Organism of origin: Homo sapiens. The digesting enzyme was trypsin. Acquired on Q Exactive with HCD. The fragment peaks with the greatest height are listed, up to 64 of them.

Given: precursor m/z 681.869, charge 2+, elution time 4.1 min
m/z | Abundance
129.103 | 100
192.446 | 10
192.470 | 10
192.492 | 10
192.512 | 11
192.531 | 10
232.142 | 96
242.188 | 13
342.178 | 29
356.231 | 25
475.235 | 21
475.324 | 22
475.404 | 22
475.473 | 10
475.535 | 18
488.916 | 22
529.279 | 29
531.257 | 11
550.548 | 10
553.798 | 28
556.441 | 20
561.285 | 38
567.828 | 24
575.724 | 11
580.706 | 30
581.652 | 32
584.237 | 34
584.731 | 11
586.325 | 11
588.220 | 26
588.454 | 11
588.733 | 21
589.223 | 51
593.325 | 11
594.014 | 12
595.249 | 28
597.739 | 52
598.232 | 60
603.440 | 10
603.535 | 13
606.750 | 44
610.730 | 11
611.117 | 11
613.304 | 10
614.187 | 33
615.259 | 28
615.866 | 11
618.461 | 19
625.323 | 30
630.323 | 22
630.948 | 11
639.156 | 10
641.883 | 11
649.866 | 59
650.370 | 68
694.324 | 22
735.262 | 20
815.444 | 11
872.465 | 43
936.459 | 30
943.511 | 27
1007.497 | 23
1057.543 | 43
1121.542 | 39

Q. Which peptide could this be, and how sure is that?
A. IKNAGGKVTM[+15.9949]DGR
Certainty: confident, 99%

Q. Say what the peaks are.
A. {"232.14": "y(2)", "595.25": "y(5)", "694.32": "y(6)", "936.46": "y(9)", "1007.50": "y(10)", "1121.54": "y(11)", "625.32": "y(12)++", "242.19": "b(2)", "356.23": "b(3)", "531.26": "y(5)-CH4SO", "630.32": "y(6)-CH4SO", "815.44": "y(8)-CH4SO", "872.47": "y(9)-CH4SO", "1057.54": "y(11)-CH4SO", "593.33": "y(12)-CH4SO++", "649.87": "p-CH4SO++", "650.37": "p-CH4SO++ isotope"}

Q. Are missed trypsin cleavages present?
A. 2, after K2 and K7.

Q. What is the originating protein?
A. Protein phosphatase 1G (PPM1G, O15355), residues 377 to 389.